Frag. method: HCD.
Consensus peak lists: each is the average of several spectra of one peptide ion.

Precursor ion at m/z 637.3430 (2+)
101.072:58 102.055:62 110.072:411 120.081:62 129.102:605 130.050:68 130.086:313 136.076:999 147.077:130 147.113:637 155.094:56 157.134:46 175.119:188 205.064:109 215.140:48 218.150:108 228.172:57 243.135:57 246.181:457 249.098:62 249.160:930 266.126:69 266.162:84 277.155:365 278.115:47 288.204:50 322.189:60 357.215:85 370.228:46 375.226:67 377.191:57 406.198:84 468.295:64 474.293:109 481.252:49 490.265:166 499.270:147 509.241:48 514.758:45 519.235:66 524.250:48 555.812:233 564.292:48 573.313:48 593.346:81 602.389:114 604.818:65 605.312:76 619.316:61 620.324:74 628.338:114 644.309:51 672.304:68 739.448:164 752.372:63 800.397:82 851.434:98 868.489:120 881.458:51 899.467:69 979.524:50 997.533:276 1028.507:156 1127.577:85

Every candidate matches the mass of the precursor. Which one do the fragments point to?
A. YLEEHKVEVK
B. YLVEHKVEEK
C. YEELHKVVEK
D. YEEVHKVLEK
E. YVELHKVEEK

Choose A, YLEEHKVEVK. The matched b and y ions number 20 for A, 7 for B, 12 for C, 4 for D and 4 for E.

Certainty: very high, 99%
Identified fragments:
- 147.113: y(1)
- 246.181: y(2)
- 375.226: y(3)
- 474.293: y(4)
- 602.389: y(5)
- 739.448: y(6)
- 370.228: y(6)^2+
- 868.489: y(7)
- 997.533: y(8)
- 499.270: y(8)^2+
- 555.812: y(9)^2+
- 277.155: b(2)
- 406.198: b(3)
- 672.304: b(5)
- 800.397: b(6)
- 899.467: b(7)
- 1028.507: b(8)
- 514.758: b(8)^2+
- 1127.577: b(9)
- 564.292: b(9)^2+
- 129.102: y(1)-18
- 130.086: y(1)-17
- 228.172: y(2)-18
- 357.215: y(3)-18
- 979.524: y(8)-18
- 490.265: y(8)-18^2+
- 881.458: b(7)-18
- 249.160: a(2)
- 644.309: a(5)
- 628.338: precursor-18^2+
- 215.140: LE-28 internal
- 243.135: LE internal
- 266.162: HK internal
- 509.241: LEEH internal
- 524.250: EEHK internal
- 102.055: E immonium
- 110.072: H immonium
- 136.076: Y immonium